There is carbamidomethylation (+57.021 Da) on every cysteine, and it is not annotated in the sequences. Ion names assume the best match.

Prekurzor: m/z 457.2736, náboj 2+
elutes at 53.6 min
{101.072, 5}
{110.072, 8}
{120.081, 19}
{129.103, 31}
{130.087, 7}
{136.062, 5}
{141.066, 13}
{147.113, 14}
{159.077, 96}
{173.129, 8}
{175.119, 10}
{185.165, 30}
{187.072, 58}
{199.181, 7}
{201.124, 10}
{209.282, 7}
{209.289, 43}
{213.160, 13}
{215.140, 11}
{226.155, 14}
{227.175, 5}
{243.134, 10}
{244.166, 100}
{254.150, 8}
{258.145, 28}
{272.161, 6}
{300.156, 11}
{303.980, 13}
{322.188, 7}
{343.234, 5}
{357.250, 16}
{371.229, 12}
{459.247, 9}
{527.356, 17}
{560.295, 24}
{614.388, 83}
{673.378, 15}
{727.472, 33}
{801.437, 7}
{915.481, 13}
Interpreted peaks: 147.113 = y1 +K, 244.166 = y2 +P, 357.250 = y3 +L, 527.356 = y5 +AV, 614.388 = y6 +S, 727.472 = y7 +L, 187.072 = b2 +DA, 300.156 = b3 +L, 129.103 = y1-H2O, 130.087 = y1-NH3, 226.155 = y2-H2O, 159.077 = a2, 272.161 = a3, 173.129 = internal LS-CO, 185.165 = internal VL-CO, 201.124 = internal LS, 213.160 = internal VL, 258.145 = internal SAV, 371.229 = internal LSAV
Potential peptides:
- DALSAVLPK 0.99
Modified residues: none
Chemical formula: C41H72N10O13
Monoisotopic mass: 912.5280 Da
Explained intensity: 71%
Measured neutral mass: 912.533 Da

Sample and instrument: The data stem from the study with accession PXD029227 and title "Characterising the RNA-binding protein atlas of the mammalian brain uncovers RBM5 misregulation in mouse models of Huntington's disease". Species sampled: Mus musculus. Sample details: material: brain hemisphere dissociated cells; genotype: wild type (R6/2 littermate); treatment: UV cross-linked (254 nm); extract: oligo(dT) pull-down of RNA-bound peptides; method: Q Exactive HF, C18 nanoLC, DDA. The proteins underwent trypsin digestion. Ions fragmented via HCD.